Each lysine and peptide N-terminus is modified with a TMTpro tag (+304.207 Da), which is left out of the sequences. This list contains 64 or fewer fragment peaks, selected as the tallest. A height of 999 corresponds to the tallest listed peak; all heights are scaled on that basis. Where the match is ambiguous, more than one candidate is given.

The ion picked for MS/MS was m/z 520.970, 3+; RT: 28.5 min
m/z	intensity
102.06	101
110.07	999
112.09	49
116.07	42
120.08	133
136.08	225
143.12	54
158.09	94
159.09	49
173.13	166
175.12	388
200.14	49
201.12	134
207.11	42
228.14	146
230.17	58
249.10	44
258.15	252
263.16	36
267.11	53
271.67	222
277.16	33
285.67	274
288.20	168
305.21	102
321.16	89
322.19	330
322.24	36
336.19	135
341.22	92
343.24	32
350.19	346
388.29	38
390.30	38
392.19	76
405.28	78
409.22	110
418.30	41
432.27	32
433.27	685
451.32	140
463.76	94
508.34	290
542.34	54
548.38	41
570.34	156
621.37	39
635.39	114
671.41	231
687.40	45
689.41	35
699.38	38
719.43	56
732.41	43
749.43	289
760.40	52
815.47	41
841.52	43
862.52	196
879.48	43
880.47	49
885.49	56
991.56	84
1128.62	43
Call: QHEINLIAYR
ID confidence: almost certain, 99%
Close rivals: none
Theoretical neutral mass: 1559.8745 Da; Share of listed intensity explained: 62%; Backbone bonds with an ion: 7 of 9; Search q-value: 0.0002; Source protein: WW domain binding protein 1-like (Wbp1l, Q8BGW2); Protein positions: 76-85; Precursor neutral mass: 1559.888 Da; Residues the ladder does not order: A8-Y9
Explained peaks:
175.12 y1
409.22 y3
635.39 y5
749.43 y6
862.52 y7
991.56 y8
1128.62 y9
433.27 b1
570.34 b2
285.67 b2^2+
699.38 b3
350.19 b3^2+
463.76 b5^2+
158.09 y1-NH3
321.16 y2-NH3
392.19 y3-NH3
732.41 y6-NH3
277.16 b2-NH3^2+
405.28 a1
542.34 a2
200.14 IN-CO internal
228.14 IN internal
249.10 HE-H2O internal
267.11 HE internal
341.22 INL internal
102.06 imm E
110.07 imm H
112.09 imm R-NH3
136.08 imm Y
305.21 whole tag

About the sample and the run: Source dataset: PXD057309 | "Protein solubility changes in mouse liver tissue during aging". This sample is of Mus musculus origin. The study examines how protein solubility changes in mouse liver with age, profiling soluble and insoluble (insolubilome) protein fractions. Liver tissue fractions from mice of different ages were TMT 18-plex labelled, pooled and fractionated, so each run holds all conditions. Sample details: run type: fraction series; material: liver; fraction: 40. Cleavage enzyme: trypsin. Fragmentation was carried out by HCD, with Orbitrap Exploris 480 as the instrument.